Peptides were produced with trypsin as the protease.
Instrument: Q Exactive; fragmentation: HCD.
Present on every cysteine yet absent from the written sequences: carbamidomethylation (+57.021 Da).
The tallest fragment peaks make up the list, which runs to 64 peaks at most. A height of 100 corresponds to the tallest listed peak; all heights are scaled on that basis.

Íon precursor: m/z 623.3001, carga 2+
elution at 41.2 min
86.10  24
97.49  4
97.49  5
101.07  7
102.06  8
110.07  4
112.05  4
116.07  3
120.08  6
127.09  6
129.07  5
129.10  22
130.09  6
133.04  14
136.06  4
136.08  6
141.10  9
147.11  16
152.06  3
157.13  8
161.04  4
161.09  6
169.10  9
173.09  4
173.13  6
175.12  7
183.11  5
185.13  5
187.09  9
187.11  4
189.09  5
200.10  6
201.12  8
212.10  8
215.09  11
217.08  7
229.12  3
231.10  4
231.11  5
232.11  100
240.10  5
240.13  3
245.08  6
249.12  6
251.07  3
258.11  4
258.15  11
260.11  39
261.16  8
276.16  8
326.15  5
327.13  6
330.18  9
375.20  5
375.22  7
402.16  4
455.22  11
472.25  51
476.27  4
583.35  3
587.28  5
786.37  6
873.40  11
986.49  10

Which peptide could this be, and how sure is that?
CVISAQDPNNK [0.99]

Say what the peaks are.
imm. L/I at 86.10, imm. Q at 101.07, y1-18 at 129.10, y1-17 at 130.09, a1 at 133.04, y1 at 147.11, IS-28 internal at 173.13, IS-18 internal at 183.11, AQ internal at 200.10, IS internal at 201.12, PN internal at 212.10, a2 at 232.11, b2 at 260.11, y2 at 261.16, PNN internal at 326.15, DPN internal at 327.13, y3 at 375.20, SAQD internal at 402.16, y4-17 at 455.22, y4 at 472.25, y5 at 587.28, y7 at 786.37, y8 at 873.40, y9 at 986.49

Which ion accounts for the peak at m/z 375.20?
mz=375.20; ion=y3; description=the last 3 residues (NNK), charge 1+

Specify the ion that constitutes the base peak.
Peak at m/z 232.11, assigned a2: the first 2 residues (CV), charge 1+, minus CO.